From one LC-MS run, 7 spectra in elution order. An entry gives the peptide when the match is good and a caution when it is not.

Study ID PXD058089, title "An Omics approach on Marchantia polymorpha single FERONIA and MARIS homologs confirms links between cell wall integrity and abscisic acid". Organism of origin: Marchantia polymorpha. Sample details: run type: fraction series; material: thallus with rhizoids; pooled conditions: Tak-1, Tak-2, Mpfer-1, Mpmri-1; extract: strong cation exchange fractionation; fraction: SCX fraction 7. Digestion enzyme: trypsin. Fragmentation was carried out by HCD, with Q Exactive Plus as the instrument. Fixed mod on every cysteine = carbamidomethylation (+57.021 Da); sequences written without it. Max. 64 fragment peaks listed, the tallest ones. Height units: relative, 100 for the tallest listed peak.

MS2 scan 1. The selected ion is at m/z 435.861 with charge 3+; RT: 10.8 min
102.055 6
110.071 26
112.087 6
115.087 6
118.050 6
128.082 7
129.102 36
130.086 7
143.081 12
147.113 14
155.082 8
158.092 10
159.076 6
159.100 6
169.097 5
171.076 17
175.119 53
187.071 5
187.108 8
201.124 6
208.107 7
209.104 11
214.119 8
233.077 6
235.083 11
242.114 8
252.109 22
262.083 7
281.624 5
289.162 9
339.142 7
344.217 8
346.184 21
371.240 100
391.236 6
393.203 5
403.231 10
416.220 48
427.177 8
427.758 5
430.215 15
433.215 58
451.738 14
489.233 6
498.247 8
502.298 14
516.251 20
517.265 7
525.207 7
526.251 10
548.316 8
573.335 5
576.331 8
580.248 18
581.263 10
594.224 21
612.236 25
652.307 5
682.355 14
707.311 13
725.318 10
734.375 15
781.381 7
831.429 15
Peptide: NHSADSLM(ox)SGGGR isolated at M+1, 99%
Chemical formula: C49H81N19O21S; Bond coverage: 9 of 12; Taxon: Marchantia polymorpha
Explained peaks: {"175.119": "y1", "289.162": "y3", "346.184": "y4", "433.215": "y5", "580.248": "y6", "252.109": "b2", "339.142": "b3", "525.207": "b5", "612.236": "b6", "725.318": "b7", "158.092": "y1-NH3", "208.107": "y5-H2O++", "516.251": "y6-CH4SO", "281.624": "y6-H2O++", "235.083": "b2-NH3", "594.224": "b6-H2O", "707.311": "b7-H2O", "110.071": "H immonium", "112.087": "R-NH3 immonium"}

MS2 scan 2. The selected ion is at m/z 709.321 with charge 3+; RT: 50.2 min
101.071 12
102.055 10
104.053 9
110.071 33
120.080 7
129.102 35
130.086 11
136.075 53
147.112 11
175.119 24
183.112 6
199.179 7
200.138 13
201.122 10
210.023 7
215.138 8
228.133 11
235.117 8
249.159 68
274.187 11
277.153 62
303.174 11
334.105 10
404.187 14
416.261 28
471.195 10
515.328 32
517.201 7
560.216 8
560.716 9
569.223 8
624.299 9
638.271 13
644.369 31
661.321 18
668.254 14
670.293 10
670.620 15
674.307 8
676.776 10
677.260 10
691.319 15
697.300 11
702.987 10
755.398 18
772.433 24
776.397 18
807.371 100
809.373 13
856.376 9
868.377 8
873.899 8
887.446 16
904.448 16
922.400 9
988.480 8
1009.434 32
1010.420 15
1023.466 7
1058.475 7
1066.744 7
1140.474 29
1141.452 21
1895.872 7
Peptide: ESYHFKDDDTDQEVLQR isolated at M+1, 99%
Chemical formula: C90H133N25O35; Bond coverage: 9 of 16
Explained peaks: {"175.119": "y1", "303.174": "y2", "416.261": "y3", "515.328": "y4", "644.369": "y5", "772.433": "y6", "887.446": "y7", "988.480": "y8", "517.201": "b4", "569.223": "b9++", "677.260": "b11++", "755.398": "y6-NH3", "560.216": "b9-H2O++", "560.716": "b9-NH3++", "668.254": "b11-H2O++", "102.055": "a1", "702.987": "precursor-H2O+++", "101.071": "Q immonium", "110.071": "H immonium", "120.080": "F immonium", "136.075": "Y immonium"}

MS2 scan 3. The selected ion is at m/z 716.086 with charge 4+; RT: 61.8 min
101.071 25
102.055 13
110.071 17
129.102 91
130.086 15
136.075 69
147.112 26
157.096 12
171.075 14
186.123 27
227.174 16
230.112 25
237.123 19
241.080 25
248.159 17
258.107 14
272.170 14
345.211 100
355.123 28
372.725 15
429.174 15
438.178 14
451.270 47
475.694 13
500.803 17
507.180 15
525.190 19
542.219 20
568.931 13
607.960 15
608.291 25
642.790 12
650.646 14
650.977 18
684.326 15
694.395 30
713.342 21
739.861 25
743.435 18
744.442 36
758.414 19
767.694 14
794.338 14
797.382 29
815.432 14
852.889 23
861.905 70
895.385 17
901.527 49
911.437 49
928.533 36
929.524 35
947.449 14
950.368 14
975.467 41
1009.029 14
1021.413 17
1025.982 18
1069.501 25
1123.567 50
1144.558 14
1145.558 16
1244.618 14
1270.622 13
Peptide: QENSTYSTGAVEDAHFPHSDTQIPTK isolated at M+1, 90%
Chemical formula: C122H182N34O46; Bond coverage: 12 of 25
Explained peaks: {"147.112": "y1", "248.159": "y2", "345.211": "y3", "1123.567": "y10", "797.382": "y14++", "861.905": "y15++", "911.437": "y16++", "607.960": "y16+++", "975.467": "y18++", "650.646": "y18+++", "1025.982": "y19++", "684.326": "y19+++", "1069.501": "y20++", "713.342": "y20+++", "767.694": "y21+++", "258.107": "b2", "129.102": "y1-H2O", "130.086": "y1-NH3", "241.080": "b2-NH3", "355.123": "b3-NH3", "542.219": "b5-H2O", "1021.413": "b10-H2O", "101.071": "a1", "230.112": "a2", "102.055": "E immonium", "110.071": "H immonium", "136.075": "Y immonium", "608.291": "y16+++ isotope", "650.977": "y18+++ isotope"}

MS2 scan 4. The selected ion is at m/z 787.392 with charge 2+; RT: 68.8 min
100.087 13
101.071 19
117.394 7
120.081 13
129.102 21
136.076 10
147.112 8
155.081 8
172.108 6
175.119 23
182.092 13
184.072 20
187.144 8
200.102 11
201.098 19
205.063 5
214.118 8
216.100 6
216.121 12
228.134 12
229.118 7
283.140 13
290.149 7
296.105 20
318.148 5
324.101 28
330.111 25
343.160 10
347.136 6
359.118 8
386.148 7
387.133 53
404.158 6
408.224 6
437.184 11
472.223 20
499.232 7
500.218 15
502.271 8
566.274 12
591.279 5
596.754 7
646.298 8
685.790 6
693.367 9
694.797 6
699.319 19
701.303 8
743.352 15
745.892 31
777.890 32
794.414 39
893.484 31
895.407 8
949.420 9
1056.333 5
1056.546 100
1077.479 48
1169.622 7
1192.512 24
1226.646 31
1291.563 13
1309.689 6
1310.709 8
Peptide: QAM(ox)GIYVTNYQLR isolated at M+1, 90%
Chemical formula: C69H109N19O21S; Bond coverage: 8 of 12
Explained peaks: {"175.119": "y1", "693.367": "y5", "794.414": "y6", "893.484": "y7", "1056.546": "y8", "1169.622": "y9", "1226.646": "y10", "200.102": "b2", "347.136": "b3", "404.158": "b4", "1309.689": "y11-CH4SO", "182.092": "b2-H2O", "283.140": "b3-CH4SO", "330.111": "b3-NH3", "386.148": "b4-H2O", "387.133": "b4-NH3", "499.232": "b5-H2O", "500.218": "b5-NH3", "101.071": "a1", "172.108": "a2", "777.890": "precursor-H2O++", "205.063": "internal-M(ox)G", "318.148": "internal-M(ox)GI", "136.076": "Y immonium"}

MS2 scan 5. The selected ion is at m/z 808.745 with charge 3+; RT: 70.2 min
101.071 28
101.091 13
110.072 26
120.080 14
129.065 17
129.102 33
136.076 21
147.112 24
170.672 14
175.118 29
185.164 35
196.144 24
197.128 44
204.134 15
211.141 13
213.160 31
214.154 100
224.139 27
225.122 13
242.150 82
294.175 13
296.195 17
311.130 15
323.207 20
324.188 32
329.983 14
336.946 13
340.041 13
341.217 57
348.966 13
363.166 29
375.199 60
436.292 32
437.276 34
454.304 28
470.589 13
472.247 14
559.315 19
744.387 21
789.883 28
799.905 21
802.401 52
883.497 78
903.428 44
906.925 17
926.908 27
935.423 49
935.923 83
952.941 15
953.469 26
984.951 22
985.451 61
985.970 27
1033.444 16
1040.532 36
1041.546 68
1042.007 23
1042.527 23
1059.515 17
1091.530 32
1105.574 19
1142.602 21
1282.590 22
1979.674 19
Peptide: QIVLVGSM(ox)GGTNDNHPLNALGNGK isolated at M+2, 90%
Chemical formula: C101H168N32O35S; Bond coverage: 11 of 23; Taxon: Marchantia polymorpha
Explained peaks: {"147.112": "y1", "204.134": "y2", "375.199": "y4", "559.315": "y6", "883.497": "y9", "789.883": "y16++", "906.925": "y18++", "935.423": "y19++", "984.951": "y20++", "242.150": "b2", "341.217": "b3", "454.304": "b4", "129.102": "y1-H2O", "903.428": "y19-CH4SO++", "926.908": "y19-NH3++", "224.139": "b2-H2O", "225.122": "b2-NH3", "323.207": "b3-H2O", "324.188": "b3-NH3", "436.292": "b4-H2O", "437.276": "b4-NH3", "1041.546": "b11-H2O", "1042.527": "b11-NH3", "101.071": "a1", "214.154": "a2", "802.401": "precursor-NH3+++", "185.164": "internal-IV-CO", "213.160": "internal-IV", "110.072": "H immonium", "935.923": "y19++ isotope", "985.451": "y20++ isotope"}

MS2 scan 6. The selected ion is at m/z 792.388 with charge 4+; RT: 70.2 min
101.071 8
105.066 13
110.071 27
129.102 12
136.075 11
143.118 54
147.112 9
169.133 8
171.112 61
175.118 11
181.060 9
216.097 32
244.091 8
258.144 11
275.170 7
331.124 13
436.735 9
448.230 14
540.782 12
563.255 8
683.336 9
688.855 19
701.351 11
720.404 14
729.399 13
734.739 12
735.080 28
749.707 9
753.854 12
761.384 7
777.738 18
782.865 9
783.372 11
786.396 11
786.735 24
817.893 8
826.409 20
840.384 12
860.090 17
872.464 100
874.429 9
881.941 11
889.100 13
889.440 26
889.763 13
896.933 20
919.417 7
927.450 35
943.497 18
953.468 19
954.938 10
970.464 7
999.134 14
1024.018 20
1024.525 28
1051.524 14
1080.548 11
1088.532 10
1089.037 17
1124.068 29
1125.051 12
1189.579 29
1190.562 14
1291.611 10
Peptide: VASQDSTVMAEGGAVKEEPAQHAPLVDCIR isolated at M+1, 99%
Chemical formula: C132H217N39O47S2; Bond coverage: 19 of 29
Explained peaks: {"175.118": "y1", "448.230": "y3", "563.255": "y4", "872.464": "y7", "436.735": "y7++", "943.497": "y8", "1080.548": "y9", "540.782": "y9++", "688.855": "y12++", "817.893": "y14++", "881.941": "y15++", "1024.018": "y19++", "1088.532": "y20++", "1124.068": "y21++", "749.707": "y21+++", "1189.579": "y22++", "826.409": "y23+++", "860.090": "y24+++", "889.100": "y25+++", "927.450": "y26+++", "999.134": "y28+++", "171.112": "b2", "258.144": "b3", "919.417": "b9", "970.464": "b20-H2O++", "143.118": "a2", "216.097": "internal-SQ", "244.091": "internal-QD", "331.124": "internal-SQD", "101.071": "Q immonium", "110.071": "H immonium", "889.440": "y25+++ isotope", "1024.525": "y19++ isotope", "1089.037": "y20++ isotope"}

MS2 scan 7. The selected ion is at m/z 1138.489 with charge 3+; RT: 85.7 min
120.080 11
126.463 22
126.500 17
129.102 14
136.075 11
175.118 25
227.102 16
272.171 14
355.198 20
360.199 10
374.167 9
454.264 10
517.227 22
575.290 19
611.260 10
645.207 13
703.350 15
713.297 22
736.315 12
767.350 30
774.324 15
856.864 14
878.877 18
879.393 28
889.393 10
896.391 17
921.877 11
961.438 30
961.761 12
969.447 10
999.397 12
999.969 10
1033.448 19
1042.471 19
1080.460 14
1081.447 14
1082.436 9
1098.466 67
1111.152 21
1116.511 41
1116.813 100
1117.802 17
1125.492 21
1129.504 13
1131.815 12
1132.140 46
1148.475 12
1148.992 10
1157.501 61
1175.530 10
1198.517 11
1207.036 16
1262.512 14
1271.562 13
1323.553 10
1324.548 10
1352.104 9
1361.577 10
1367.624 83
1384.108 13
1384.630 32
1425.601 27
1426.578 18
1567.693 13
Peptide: DGDQDNPEKVPEFVEGMVYNDHEGVMM(ox)TGR isolated at M+2, 50%; or DGDQDNPEKVPEFVEGMVYNDHEGVM(ox)MTGR isolated at M+2, 50%
Taxon: Marchantia polymorpha
Explained peaks (first sequence): {"175.118": "y1", "611.260": "y5", "767.350": "y7", "896.391": "y8", "1033.448": "y9", "517.227": "y9++", "1148.475": "y10", "1262.512": "y11", "1425.601": "y12", "713.297": "y12++", "856.864": "y15++", "1157.501": "y20++", "1207.036": "y21++", "1384.108": "y24++", "645.207": "b6", "999.397": "b9", "1098.466": "b10", "1324.548": "b12", "736.315": "b13++", "878.877": "b16++", "703.350": "y7-CH4SO", "969.447": "y9-CH4SO", "1361.577": "y12-CH4SO", "1125.492": "y20-CH4SO++", "1148.992": "y20-NH3++", "1198.517": "y21-NH3++", "1080.460": "b10-H2O", "1081.447": "b10-NH3", "1131.815": "precursor-H2O+++", "1132.140": "precursor-NH3+++", "227.102": "internal-PE", "355.198": "internal-PEK", "374.167": "internal-PEF", "454.264": "internal-PEKV", "120.080": "F immonium", "136.075": "Y immonium"}